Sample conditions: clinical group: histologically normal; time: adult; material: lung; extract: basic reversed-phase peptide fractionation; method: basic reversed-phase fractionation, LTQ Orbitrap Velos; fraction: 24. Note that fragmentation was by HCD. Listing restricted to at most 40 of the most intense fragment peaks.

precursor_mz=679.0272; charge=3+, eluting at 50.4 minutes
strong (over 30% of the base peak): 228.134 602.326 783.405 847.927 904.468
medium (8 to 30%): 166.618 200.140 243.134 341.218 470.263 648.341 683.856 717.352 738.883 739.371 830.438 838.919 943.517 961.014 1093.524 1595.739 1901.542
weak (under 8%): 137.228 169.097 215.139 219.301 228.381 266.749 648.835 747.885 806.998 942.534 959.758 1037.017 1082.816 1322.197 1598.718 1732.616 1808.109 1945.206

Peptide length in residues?
20 residues.

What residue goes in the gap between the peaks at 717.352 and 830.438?
They sit 113.086 apart, and that matches leucine or isoleucine (L/I) (residue mass 113.084).

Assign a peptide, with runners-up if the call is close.
[+43.0058]-ALLEAQAGTGHIIDPATSAR [99%]

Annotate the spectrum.
int. PA (169.097) | a2 (200.140) | int. LE-CO (215.139) | b2 (228.134) | int. LE (243.134) | b3 (341.218) | b4 (470.263) | y6 (602.326) | y13^2 (648.341) | y14^2 (683.856) | y7 (717.352) | y15-H2O^2 (738.883) | y15-NH3^2 (739.371) | y15^2 (747.885) | y16^2 (783.405) | y8 (830.438) | y17-H2O^2 (838.919) | y17^2 (847.927) | y18^2 (904.468) | y9 (943.517) | y19^2 (961.014)

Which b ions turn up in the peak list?
b2, b3 and b4.

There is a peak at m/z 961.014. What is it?
Identity of m/z 961.014: y19^2 - the last 19 residues (LLEAQAGTGHIIDPATSAR), charge 2+.